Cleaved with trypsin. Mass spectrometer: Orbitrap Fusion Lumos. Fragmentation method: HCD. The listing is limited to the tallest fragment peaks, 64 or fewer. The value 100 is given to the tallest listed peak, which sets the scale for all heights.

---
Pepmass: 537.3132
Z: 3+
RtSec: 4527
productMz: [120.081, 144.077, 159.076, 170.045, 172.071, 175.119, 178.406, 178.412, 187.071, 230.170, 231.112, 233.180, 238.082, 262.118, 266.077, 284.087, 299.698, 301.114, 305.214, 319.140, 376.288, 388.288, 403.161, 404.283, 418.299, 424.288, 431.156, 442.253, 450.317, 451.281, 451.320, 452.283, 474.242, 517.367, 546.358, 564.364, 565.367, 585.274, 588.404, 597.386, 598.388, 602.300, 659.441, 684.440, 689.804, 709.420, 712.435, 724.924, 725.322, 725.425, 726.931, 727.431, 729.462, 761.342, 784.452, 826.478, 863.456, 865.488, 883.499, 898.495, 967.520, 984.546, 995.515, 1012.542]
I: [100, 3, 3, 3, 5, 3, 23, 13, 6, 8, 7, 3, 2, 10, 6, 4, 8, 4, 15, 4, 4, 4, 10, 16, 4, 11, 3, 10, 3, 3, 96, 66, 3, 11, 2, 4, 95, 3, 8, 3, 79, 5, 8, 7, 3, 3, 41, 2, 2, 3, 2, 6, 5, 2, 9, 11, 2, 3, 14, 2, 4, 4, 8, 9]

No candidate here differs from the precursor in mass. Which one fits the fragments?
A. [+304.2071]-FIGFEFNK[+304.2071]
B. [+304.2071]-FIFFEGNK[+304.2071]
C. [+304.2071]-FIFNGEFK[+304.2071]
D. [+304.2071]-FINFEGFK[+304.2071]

C ([+304.2071]-FIFNGEFK[+304.2071]). For the b and y ions, the match counts are 5 for A, 5 for B, 12 for C and 8 for D.

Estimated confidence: secure, 99%
Interpreted peaks:
- 451.320: y1
- 598.388: y2
- 299.698: y2²⁺
- 727.431: y3
- 784.452: y4
- 898.495: y5
- 452.283: b1
- 565.367: b2
- 712.435: b3
- 826.478: b4
- 883.499: b5
- 1012.542: b6
- 709.420: y3-H2O
- 865.488: b5-H2O
- 995.515: b6-NH3
- 424.288: a1
- 684.440: a3
- 984.546: a6
- 144.077: int. NG-CO
- 159.076: int. GE-CO
- 172.071: int. NG
- 187.071: int. GE
- 262.118: int. FN
- 301.114: int. NGE
- 319.140: int. FNG
- 120.081: Imm-F
- 305.214: tag ion